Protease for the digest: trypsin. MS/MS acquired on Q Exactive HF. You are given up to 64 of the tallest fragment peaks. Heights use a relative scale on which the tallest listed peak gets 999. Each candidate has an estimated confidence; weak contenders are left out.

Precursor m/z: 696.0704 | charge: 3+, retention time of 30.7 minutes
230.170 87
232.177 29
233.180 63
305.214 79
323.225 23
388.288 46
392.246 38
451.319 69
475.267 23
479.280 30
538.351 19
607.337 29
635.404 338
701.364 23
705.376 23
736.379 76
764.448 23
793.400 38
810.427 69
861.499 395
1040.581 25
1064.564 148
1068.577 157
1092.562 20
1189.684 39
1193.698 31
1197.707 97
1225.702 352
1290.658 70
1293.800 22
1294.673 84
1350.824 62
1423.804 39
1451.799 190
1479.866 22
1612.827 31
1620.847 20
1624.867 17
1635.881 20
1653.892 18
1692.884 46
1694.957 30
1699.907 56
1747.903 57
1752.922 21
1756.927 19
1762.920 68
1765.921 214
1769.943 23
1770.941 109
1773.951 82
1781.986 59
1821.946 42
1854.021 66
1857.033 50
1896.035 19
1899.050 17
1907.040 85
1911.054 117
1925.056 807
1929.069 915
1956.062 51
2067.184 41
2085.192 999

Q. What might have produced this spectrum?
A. [+304.2071]-SSQEGK[+304.2071]PEPSK[+304.2071]
Confidence in the match: confident

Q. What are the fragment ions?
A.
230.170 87 n/a
232.177 29 n/a
233.180 63 n/a
305.214 79 whole tag
323.225 23 n/a
388.288 46 n/a
392.246 38 b1
451.319 69 y1
475.267 23 n/a
479.280 30 b2
538.351 19 y2
607.337 29 b3
635.404 338 y3
701.364 23 n/a
705.376 23 n/a
736.379 76 b4
764.448 23 y4
793.400 38 b5
810.427 69 n/a
861.499 395 y5
1040.581 25 n/a
1064.564 148 n/a
1068.577 157 n/a
1092.562 20 n/a
1189.684 39 n/a
1193.698 31 n/a
1197.707 97 a6
1225.702 352 b6
1290.658 70 n/a
1293.800 22 y6
1294.673 84 n/a
1350.824 62 y7
1423.804 39 a8
1451.799 190 b8
1479.866 22 y8
1612.827 31 n/a
1620.847 20 n/a
1624.867 17 n/a
1635.881 20 b10
1653.892 18 n/a
1692.884 46 n/a
1694.957 30 y10
1699.907 56 n/a
1747.903 57 n/a
1752.922 21 n/a
1756.927 19 n/a
1762.920 68 n/a
1765.921 214 n/a
1769.943 23 n/a
1770.941 109 n/a
1773.951 82 n/a
1781.986 59 n/a
1821.946 42 n/a
1854.021 66 n/a
1857.033 50 n/a
1896.035 19 n/a
1899.050 17 n/a
1907.040 85 n/a
1911.054 117 n/a
1925.056 807 n/a
1929.069 915 n/a
1956.062 51 n/a
2067.184 41 n/a
2085.192 999 n/a

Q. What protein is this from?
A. Succinate dehydrogenase assembly factor 4, mitochondrial (Sdhaf4, A6JJB3), residues 48 to 58 (not unique: other genes encoding it, 1).

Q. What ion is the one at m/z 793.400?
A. mz=793.400; ion=b5; description=the first 5 residues (SSQEG), charge 1+

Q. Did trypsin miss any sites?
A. No missed sites.